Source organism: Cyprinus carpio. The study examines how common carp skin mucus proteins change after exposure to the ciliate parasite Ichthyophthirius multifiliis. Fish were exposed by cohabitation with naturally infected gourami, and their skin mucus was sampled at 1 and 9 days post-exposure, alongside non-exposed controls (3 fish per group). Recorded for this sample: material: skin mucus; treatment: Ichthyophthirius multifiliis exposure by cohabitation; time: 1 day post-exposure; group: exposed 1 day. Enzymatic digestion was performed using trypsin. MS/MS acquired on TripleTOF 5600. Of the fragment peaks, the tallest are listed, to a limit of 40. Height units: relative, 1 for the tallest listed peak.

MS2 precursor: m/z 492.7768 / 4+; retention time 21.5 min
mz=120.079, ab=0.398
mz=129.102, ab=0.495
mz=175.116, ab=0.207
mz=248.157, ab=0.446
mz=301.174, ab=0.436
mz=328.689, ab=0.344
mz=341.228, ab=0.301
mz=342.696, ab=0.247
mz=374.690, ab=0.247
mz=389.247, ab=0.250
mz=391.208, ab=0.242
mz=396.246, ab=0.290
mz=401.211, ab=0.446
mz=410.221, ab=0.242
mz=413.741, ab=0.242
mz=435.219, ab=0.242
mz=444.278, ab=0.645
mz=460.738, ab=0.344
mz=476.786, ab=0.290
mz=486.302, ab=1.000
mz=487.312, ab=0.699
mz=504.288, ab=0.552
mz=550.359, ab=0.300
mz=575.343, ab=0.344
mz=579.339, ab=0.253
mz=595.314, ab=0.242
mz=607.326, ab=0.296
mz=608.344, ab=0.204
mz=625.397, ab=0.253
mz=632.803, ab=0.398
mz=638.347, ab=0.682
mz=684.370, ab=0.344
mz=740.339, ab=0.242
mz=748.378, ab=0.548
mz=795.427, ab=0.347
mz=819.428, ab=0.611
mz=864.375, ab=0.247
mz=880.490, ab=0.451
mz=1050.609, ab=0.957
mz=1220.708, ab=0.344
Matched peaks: 248.157 -> y2 +TK, 444.278 -> y4 +PV, 638.347 -> y6 +GH, 880.490 -> y8 +NK, 1050.609 -> y10 +GL, 575.343 -> y11(2+) +V, 1220.708 -> y12 +A, 684.370 -> y13(2+) +M[+15.9949], 595.314 -> y16(3+) +RYP, 341.228 -> b3 +AIR, 504.288 -> b4 +Y, 301.174 -> b5(2+) +P, 748.378 -> b6 +M[+15.9949], 374.690 -> b6(2+), 819.428 -> b7 +A, 410.221 -> b7(2+), 129.102 -> y1-H2O, 401.211 -> b7-H2O(2+), 391.208 -> int. GHPV
Sequence: AIRYPM[+15.9949]AVGLNKGHPVTK [almost certain, 99%]
PTMs: oxidation on M6; Calculated monoisotopic mass: 1967.0775 Da; Explained intensity: 55%; Cleavages seen: 11 of 17; Precursor neutral mass: 1967.078 Da